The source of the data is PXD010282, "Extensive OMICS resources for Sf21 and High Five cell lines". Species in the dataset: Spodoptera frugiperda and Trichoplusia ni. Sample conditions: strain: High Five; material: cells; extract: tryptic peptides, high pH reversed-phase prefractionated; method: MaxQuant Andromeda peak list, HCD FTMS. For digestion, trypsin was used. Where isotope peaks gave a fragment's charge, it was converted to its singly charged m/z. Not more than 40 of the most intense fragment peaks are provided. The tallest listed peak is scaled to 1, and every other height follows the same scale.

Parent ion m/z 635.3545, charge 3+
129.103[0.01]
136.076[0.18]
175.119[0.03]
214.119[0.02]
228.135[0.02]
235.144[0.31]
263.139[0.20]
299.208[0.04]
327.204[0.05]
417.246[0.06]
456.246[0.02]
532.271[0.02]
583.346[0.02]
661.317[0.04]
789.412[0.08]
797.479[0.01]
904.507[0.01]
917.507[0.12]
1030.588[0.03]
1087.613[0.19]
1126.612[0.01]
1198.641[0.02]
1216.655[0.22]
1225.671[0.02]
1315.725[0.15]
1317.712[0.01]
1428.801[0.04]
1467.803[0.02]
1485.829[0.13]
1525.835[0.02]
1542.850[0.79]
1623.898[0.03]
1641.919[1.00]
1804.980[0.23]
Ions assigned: 175.12 (y1 +R), 417.25 (y3 +LE), 532.27 (y4 +D), 661.32 (y5 +E), 789.41 (y6 +K), 917.51 (y7 +K), 1030.59 (y8 +I), 1087.61 (y9 +G), 1216.66 (y10 +E), 1315.73 (y11 +V), 1428.80 (y12 +L), 1485.83 (y13 +G), 1542.85 (y14 +G), 1641.92 (y15 +V), 1804.98 (y16 +Y), 263.14 (b2 +VY), 1198.64 (y10-H2O), 1525.84 (y14-NH3), 1623.90 (y15-H2O), 235.14 (a2), 214.12 (internal-VGG), 228.14 (internal-GGL), 299.21 (internal-GIK), 327.20 (internal-VGGL), 136.08 (imm(Y))
Sequence: VYVGGLVEGIKKEDLER
How sure: 0.99
Competing matches: none close
Modified residues: none
Formula: C85H142N22O27
Precursor mass error: +0.1 ppm
Explained intensity: 97%
Precursor neutral mass: 1903.042 Da